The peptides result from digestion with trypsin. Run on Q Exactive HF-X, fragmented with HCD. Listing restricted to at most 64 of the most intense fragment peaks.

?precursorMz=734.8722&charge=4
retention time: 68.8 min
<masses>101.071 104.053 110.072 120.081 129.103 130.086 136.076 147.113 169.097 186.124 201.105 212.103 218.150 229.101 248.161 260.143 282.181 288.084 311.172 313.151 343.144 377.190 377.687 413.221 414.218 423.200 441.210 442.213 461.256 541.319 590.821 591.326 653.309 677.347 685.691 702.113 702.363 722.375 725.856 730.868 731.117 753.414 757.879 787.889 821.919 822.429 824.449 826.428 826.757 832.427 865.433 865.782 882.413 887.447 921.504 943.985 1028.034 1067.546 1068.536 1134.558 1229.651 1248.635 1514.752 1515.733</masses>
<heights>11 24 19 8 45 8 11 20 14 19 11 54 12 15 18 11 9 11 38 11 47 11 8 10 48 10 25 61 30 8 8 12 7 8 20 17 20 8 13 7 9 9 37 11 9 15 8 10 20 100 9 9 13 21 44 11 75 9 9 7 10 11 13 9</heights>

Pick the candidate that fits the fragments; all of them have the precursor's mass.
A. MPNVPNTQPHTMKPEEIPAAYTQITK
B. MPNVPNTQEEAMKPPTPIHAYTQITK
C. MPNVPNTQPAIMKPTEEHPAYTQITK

C

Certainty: secure, 99%
Peak identities:
m/z 101.071: Imm-Q
m/z 104.053: Imm-M
m/z 110.072: Imm-H
m/z 129.103: y1-H2O
m/z 130.086: y1-NH3
m/z 136.076: Imm-Y
m/z 147.113: y1
m/z 169.097: PA internal
m/z 201.105: a2
m/z 212.103: PN internal
m/z 229.101: b2
m/z 248.161: y2
m/z 260.143: MK internal
m/z 282.181: PAI internal
m/z 311.172: PNV internal
m/z 313.151: PNT internal
m/z 343.144: b3
m/z 413.221: PAIM internal
m/z 414.218: a4
m/z 441.210: PNTQ internal
m/z 442.213: b4
m/z 461.256: y8(2+)
m/z 541.319: PAIMK internal
m/z 653.309: b6
m/z 685.691: y18(3+)
m/z 702.113: y25(4+)
m/z 702.363: y25(4+) M+1
m/z 753.414: y6
m/z 757.879: y13(2+)
m/z 821.919: y14(2+)
m/z 824.449: y7
m/z 832.427: y22(3+)
m/z 882.413: b8
m/z 887.447: y15(2+)
m/z 921.504: y8
m/z 943.985: y16(2+)
m/z 1028.034: y18(2+)
m/z 1514.752: y13